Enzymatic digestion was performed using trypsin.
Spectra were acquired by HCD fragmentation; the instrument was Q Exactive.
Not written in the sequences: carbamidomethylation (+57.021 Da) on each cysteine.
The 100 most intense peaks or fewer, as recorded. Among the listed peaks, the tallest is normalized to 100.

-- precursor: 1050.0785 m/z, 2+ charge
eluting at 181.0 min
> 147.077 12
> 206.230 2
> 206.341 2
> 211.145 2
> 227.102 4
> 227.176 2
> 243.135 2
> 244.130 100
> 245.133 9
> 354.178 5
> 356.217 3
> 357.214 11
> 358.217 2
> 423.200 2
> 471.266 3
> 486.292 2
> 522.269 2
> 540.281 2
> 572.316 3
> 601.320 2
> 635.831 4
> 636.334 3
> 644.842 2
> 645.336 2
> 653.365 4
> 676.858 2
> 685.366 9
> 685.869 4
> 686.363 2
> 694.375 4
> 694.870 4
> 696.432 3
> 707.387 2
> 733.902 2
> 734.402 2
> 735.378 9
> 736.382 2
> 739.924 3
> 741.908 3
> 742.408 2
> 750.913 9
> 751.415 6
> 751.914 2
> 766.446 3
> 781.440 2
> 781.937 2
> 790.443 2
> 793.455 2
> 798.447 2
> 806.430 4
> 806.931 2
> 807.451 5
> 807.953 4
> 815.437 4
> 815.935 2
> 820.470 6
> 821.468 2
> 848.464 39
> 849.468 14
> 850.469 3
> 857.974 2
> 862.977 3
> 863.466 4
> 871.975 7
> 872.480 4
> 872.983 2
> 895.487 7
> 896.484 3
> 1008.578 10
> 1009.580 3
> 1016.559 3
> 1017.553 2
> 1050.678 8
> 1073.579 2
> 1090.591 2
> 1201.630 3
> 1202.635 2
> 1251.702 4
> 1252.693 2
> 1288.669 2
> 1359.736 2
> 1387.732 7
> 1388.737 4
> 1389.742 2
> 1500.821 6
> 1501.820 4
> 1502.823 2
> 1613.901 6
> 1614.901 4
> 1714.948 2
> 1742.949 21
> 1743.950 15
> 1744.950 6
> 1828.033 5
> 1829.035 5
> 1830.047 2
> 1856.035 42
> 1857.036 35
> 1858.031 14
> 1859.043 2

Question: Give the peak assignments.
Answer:
mz,ion
147.077,y1
244.130,y2
357.214,y3
1251.702,y12
471.266,b4
572.316,b5
735.378,b6
848.464,b7
1016.559,b9
1073.579,b10
1201.630,b11
601.320,b11++
1288.669,b12
644.842,b12++
1387.732,b13
694.375,b13++
1500.821,b14
750.913,b14++
1613.901,b15
807.451,b15++
1742.949,b16
871.975,b16++
1856.035,b17
227.102,y2-NH3
1008.578,y9-H2O
635.831,b12-H2O++
685.366,b13-H2O++
741.908,b14-H2O++
798.447,b15-H2O++
862.977,b16-H2O++
863.466,b16-NH3++
707.387,a6
820.470,a7
1359.736,a13
1714.948,a16
1828.033,a17
211.145,internal-LP
227.176,internal-LL
243.135,internal-LQ[+0.9840]
354.178,internal-PAGQ
356.217,internal-LLQ[+0.9840]
540.281,internal-PAGQSV
245.133,y2 iso1
358.217,y3 iso1
636.334,b12-H2O++ iso1
685.869,b13-H2O++ iso1
736.382,b6 iso1
742.408,b14-H2O++ iso1
751.415,b14++ iso1
751.914,b14++ iso2
807.953,b15++ iso1
821.468,a7 iso1
849.468,b7 iso1
850.469,b7 iso2
872.480,b16++ iso1
872.983,b16++ iso2
1009.580,y9-H2O iso1
1202.635,b11 iso1
1388.737,b13 iso1
1389.742,b13 iso2
1501.820,b14 iso1
1502.823,b14 iso2
1614.901,b15 iso1
1743.950,b16 iso1
1744.950,b16 iso2
1829.035,a17 iso1
1830.047,a17 iso2
1857.036,b17 iso1
1858.031,b17 iso2
1859.043,b17 iso3

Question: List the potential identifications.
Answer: SRNITYLPAGQSVLLQ[+0.9840]LPQ
Est. probability: 0.95
Lower-ranked matches: n/a

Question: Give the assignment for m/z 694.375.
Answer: m/z 694.375 is due to b13++, that is, the first 13 residues (SRNITYLPAGQSV), charge 2+.

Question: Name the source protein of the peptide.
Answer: Prohibitin 1 (Phb1, P67778), residues 254 to 272.